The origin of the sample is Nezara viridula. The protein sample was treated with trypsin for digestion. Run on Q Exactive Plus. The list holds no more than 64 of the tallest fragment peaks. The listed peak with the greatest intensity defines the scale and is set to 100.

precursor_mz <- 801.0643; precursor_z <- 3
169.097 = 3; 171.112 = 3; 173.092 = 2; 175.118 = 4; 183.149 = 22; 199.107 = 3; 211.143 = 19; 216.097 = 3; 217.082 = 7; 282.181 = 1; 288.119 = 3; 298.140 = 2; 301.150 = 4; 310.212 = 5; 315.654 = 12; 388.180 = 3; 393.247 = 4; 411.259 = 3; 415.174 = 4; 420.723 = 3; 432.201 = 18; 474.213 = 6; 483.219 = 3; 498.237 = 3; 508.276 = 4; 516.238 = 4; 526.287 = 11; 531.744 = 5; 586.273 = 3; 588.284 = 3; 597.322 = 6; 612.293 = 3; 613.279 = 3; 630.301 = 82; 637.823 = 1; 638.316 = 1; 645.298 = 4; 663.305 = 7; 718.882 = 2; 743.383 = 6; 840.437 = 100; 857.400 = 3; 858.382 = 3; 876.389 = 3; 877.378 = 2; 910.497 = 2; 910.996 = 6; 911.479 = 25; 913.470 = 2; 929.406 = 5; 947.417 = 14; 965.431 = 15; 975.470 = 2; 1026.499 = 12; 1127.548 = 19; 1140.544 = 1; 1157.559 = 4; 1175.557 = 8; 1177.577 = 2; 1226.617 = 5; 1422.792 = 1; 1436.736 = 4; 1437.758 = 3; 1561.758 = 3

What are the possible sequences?
TAQSQFGSSAPLVTDAPIPTPC[+57.0215]R (prob. 99%)

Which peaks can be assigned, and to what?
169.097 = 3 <AP internal>; 171.112 = 3 <PT-CO internal>; 173.092 = 2 <b2>; 175.118 = 4 <y1>; 183.149 = 22 <PL-CO internal>; 199.107 = 3 <PT internal>; 211.143 = 19 <PL internal>; 216.097 = 3 <QS internal>; 217.082 = 7 <TD internal>; 282.181 = 1 <APL internal>; 288.119 = 3 <TDA internal>; 298.140 = 2 <n/a>; 301.150 = 4 <b3>; 310.212 = 5 <PLV internal>; 315.654 = 12 <y5++>; 388.180 = 3 <b4>; 393.247 = 4 <n/a>; 411.259 = 3 <PLVT internal>; 415.174 = 4 <y3-NH3>; 420.723 = 3 <y7++>; 432.201 = 18 <y3>; 474.213 = 6 <n/a>; 483.219 = 3 <n/a>; 498.237 = 3 <n/a>; 508.276 = 4 <n/a>; 516.238 = 4 <b5>; 526.287 = 11 <PLVTD internal>; 531.744 = 5 <n/a>; 586.273 = 3 <n/a>; 588.284 = 3 <n/a>; 597.322 = 6 <PLVTDA internal>; 612.293 = 3 <y5-H2O>; 613.279 = 3 <y5-NH3>; 630.301 = 82 <y5>; 637.823 = 1 <n/a>; 638.316 = 1 <n/a>; 645.298 = 4 <b6-H2O>; 663.305 = 7 <b6>; 718.882 = 2 <y13++>; 743.383 = 6 <y6>; 840.437 = 100 <y7>; 857.400 = 3 <n/a>; 858.382 = 3 <n/a>; 876.389 = 3 <b9-H2O>; 877.378 = 2 <n/a>; 910.497 = 2 <n/a>; 910.996 = 6 <n/a>; 911.479 = 25 <y8>; 913.470 = 2 <n/a>; 929.406 = 5 <n/a>; 947.417 = 14 <b10-H2O>; 965.431 = 15 <b10>; 975.470 = 2 <n/a>; 1026.499 = 12 <y9>; 1127.548 = 19 <y10>; 1140.544 = 1 <n/a>; 1157.559 = 4 <b12-H2O>; 1175.557 = 8 <b12>; 1177.577 = 2 <n/a>; 1226.617 = 5 <y11>; 1422.792 = 1 <n/a>; 1436.736 = 4 <n/a>; 1437.758 = 3 <n/a>; 1561.758 = 3 <b16>

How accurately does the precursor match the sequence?
That is an error of -1.4 ppm, since the calculated m/z is 801.0654.